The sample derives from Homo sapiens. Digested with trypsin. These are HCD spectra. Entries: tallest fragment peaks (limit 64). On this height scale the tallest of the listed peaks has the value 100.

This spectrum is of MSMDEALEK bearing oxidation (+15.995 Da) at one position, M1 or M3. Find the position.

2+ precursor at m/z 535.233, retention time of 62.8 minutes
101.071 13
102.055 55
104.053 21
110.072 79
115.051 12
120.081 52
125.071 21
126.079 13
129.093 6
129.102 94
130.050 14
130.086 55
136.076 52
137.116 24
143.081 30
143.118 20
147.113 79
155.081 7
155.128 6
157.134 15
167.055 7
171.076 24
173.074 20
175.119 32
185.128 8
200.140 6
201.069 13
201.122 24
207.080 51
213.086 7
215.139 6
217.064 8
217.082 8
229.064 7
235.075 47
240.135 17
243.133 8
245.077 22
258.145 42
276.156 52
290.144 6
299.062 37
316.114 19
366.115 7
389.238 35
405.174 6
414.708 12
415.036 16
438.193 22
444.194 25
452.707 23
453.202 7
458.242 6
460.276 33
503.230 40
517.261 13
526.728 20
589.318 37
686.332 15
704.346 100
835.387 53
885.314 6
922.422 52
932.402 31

On the basis of b2 at 235.075, y7 at 835.387 and y8 at 922.422, the site that fits is M1, not M3. M1 bears the modification, and the peptide is M[Oxidation]SMDEALEK.

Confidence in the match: firm
Fragment ions: 704.346 (y6); 129.102 (y1-H2O); 147.113 (y1); 130.086 (y1-NH3); 102.055 (E immonium); 835.387 (y7); 276.156 (y2); 922.422 (y8); 207.080 (a2); 235.075 (b2); 258.145 (y2-H2O); 503.230 (precursor-CH4SO²⁺); 589.318 (y5); 389.238 (y3); 460.276 (y4); 171.076 (b2-CH4SO); 452.707 (y8-H2O²⁺); 245.077 (internal DE); 104.053 (M immonium); 316.114 (internal DEA); 157.134 (internal AL-CO); 686.332 (y6-H2O); 243.133 (internal LE); 217.082 (internal DE-CO); 185.128 (internal AL); 217.064 (b2-H2O); 366.115 (b3); 453.202 (y8-NH3²⁺); 215.139 (internal LE-CO)